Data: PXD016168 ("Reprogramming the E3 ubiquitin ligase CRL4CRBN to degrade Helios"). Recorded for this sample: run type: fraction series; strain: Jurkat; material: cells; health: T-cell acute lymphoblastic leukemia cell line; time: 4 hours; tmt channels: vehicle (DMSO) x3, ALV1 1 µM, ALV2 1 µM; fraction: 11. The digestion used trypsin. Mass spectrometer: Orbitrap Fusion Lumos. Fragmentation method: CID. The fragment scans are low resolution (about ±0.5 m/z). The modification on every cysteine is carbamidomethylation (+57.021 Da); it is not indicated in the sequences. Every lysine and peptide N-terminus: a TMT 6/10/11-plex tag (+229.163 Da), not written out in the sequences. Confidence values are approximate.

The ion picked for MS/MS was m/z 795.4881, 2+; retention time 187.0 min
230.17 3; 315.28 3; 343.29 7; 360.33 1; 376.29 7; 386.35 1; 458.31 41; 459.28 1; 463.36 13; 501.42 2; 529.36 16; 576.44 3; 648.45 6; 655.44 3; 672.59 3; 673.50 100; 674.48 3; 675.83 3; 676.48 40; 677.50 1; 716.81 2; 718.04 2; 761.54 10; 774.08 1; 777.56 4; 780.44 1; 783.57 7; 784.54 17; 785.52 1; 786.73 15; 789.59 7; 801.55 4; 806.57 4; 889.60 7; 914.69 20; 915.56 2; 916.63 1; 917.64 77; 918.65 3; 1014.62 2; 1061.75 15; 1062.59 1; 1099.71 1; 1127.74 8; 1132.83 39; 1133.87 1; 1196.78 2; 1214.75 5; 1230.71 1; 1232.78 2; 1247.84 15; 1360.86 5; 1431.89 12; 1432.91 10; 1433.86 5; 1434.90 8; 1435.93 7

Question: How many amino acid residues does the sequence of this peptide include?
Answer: The peptide has 10 residues.

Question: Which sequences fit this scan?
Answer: LDAFLQPLSK (0.99)

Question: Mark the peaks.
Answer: {"a(1)": 315.28, "b(1)": 343.29, "y(1)": 376.29, "b(2)": 458.31, "b(2) iso1": 459.28, "y(2)": 463.36, "a(3)": 501.42, "b(3)": 529.36, "y(3)": 576.44, "a(4)": 648.45, "y(4)-H2O": 655.44, "y(4)": 673.50, "y(4) iso1": 674.48, "b(4)": 676.48, "b(4) iso1": 677.50, "a(5)": 761.54, "y(5)-H2O": 783.57, "y(5)-NH3": 784.54, "y(5)-NH3 iso1": 785.52, "p-H2O^2": 786.73, "b(5)": 789.59, "y(5)": 801.55, "a(6)": 889.60, "y(6)": 914.69, "y(6) iso1": 915.56, "b(6)": 917.64, "b(6) iso1": 918.65, "b(7)": 1014.62, "y(7)": 1061.75, "y(7) iso1": 1062.59, "b(8)": 1127.74, "y(8)": 1132.83, "y(8) iso1": 1133.87, "b(9)-H2O": 1196.78, "b(9)": 1214.75, "y(9)": 1247.84}

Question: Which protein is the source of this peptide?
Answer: DNA mismatch repair protein Mlh1 (MLH1, P40692), residues 393 to 402.

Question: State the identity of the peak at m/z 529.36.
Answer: The peak at m/z 529.36 is assigned to b(3), which represents the first 3 residues (LDA), charge 1+.

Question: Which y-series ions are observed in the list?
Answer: y1, y2, y3, y4, y5, y6, y7, y8 and y9.